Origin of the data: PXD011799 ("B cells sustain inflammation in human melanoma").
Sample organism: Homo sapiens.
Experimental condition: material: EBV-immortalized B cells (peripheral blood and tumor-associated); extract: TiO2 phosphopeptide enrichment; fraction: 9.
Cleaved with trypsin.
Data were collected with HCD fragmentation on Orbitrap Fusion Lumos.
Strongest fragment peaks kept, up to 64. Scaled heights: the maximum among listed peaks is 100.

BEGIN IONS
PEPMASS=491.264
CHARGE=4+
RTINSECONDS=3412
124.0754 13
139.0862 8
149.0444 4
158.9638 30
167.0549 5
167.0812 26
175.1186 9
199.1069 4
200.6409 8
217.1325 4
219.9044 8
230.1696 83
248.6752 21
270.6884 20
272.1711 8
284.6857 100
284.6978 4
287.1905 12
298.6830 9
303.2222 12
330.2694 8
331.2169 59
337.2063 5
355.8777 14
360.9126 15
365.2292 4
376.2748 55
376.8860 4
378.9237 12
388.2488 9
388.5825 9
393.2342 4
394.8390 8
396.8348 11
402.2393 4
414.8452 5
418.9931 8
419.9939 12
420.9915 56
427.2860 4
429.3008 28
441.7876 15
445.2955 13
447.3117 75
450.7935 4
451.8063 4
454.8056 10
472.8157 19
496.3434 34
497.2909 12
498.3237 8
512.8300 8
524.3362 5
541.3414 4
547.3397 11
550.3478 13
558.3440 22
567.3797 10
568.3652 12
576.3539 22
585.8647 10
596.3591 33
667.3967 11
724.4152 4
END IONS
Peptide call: [TMT6plex]-TPS[Phospho]VAK[TMT6plex]S[Phospho]PEAK[TMT6plex] (confidence 0.98)
Share of listed intensity explained: 42% | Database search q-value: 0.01 | Source protein: Ena/VASP-like protein (EVL, Q9UI08)
Marked peaks: 230.17 = tag ion, 447.31 = y2, 331.22 = b1, 376.27 = y1, 596.36 = b4-H3PO4, 429.30 = y2-H2O, 576.35 = y3, 558.34 = y3-H2O, 550.35 = y6-H3PO4++, 497.29 = b3-H3PO4, 303.22 = a1, 667.40 = b5-H3PO4, 585.86 = y7-H3PO4++, 512.83 = b6-H3PO4++, 337.21 = y4++